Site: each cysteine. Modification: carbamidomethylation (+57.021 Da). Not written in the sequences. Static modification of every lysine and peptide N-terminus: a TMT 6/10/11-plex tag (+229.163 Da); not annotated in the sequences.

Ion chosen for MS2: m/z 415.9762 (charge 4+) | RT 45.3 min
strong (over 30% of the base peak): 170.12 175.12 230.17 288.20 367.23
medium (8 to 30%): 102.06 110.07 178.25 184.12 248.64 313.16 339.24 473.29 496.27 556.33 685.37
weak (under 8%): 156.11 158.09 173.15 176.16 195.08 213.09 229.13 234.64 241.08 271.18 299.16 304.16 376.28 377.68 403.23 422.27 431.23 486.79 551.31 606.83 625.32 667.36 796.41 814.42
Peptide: HEEEM(+15.99)KDLR, secure, 99%
Precursor mass error: +6.1 ppm | Species: Homo sapiens | Precursor neutral mass: 1659.876 Da | Order not shown by the fragments: M5-K6
Fragment assignments:
y2+	288.20
intact tag	230.17
b1+	367.23
y1+	175.12
Imm-E	102.06
a1+	339.24
b2+	496.27
b1++	184.12
b2++	248.64
Imm-H	110.07
b3++	313.16
int. KD	473.29
y1-NH3+	158.09
b3+	625.32
y2-NH3+	271.18
y3+	403.23
b3-H2O++	304.16
b4++	377.68

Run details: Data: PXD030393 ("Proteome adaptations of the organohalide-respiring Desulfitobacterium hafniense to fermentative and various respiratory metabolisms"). Source organism: Desulfitobacterium hafniense DCB-2. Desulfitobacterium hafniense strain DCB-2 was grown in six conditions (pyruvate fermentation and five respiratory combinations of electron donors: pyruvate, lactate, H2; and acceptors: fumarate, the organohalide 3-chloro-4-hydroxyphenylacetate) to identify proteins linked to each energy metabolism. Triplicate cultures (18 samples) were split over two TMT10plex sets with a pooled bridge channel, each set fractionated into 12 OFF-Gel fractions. Recorded for this sample: strain: DCB-2; material: cells; extract: OFF-Gel peptide fraction; fraction: 03. Proteolysis: trypsin. Acquired on Orbitrap Fusion Lumos with HCD.